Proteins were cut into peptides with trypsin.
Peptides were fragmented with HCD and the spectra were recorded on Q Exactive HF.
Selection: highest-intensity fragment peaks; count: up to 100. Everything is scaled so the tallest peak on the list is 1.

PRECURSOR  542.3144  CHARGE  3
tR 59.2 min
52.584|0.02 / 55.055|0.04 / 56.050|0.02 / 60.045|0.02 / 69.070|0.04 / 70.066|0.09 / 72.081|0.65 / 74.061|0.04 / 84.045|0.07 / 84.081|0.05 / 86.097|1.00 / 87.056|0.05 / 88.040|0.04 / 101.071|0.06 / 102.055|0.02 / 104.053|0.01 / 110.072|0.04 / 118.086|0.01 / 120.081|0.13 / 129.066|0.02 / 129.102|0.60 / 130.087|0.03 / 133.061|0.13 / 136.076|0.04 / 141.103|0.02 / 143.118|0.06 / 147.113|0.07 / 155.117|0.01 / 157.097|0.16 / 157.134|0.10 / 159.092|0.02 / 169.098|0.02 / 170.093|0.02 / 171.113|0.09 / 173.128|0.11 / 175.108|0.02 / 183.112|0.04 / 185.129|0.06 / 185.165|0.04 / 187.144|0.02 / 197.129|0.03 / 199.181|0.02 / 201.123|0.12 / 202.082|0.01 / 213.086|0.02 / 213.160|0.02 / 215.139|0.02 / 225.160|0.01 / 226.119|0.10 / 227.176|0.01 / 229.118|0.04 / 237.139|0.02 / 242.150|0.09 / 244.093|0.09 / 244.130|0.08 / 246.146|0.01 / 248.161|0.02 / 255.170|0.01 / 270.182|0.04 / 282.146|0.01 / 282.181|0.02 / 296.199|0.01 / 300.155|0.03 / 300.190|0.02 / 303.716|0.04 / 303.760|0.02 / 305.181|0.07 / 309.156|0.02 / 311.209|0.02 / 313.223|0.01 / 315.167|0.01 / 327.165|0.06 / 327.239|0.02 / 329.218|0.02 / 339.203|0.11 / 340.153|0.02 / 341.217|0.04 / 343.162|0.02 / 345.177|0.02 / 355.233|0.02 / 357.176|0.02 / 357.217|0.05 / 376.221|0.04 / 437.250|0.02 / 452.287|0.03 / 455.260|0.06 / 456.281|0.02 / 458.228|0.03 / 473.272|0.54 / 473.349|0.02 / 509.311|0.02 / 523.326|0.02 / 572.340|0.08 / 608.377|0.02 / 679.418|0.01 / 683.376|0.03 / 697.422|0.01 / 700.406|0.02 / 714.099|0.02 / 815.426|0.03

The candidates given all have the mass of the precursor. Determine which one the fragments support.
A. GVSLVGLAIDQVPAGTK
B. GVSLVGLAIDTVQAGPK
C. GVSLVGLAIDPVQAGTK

GVSLVGLAIDQVPAGTK, option A. Per candidate, the matched b and y ions number 15 for A, 9 for B and 12 for C.

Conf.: 99%
Annotated peaks:
- 86.10: imm L/I
- 72.08: imm V
- 129.10: a2
- 473.27: y5
- 157.10: b2
- 201.12: int SL
- 173.13: int SL-28
- 339.20: b4-18
- 226.12: b3-18
- 157.13: int LA-28
- 70.07: imm P
- 244.09: int DQ
- 242.15: int GLA
- 171.11: int GL
- 572.34: y6
- 244.13: b3
- 147.11: y1
- 305.18: y3
- 84.05: imm Q-17
- 185.13: int LA
- 101.07: imm Q
- 143.12: int GL-28
- 327.17: int PAGT
- 455.26: y5-18
- 84.08: imm K-17
- 357.22: b4
- 185.17: int LV-28
- 270.18: int LVG
- 88.04: imm D
- 376.22: y4
- 183.11: int SL-18
- 74.06: y1(2+)
- 341.22: int VGLA
- 229.12: int ID
- 130.09: y1-17
- 197.13: int VP
- 683.38: y7-17
- 815.43: y8
- 300.16: int AID
- 169.10: int PA
- 357.18: int IDQ
- 248.16: y2
- 282.18: int VSL-18
- 129.07: int AG
- 60.05: imm S
- 700.41: y7
- 456.28: b5
- 343.16: int DQV
- 329.22: a4
- 237.14: y5(2+)
- 213.16: int LV
- 608.38: b7-18
- 355.23: int GLAI
- 300.19: int VSL
- 141.10: int PA-28
- 679.42: b8-18
- 697.42: b8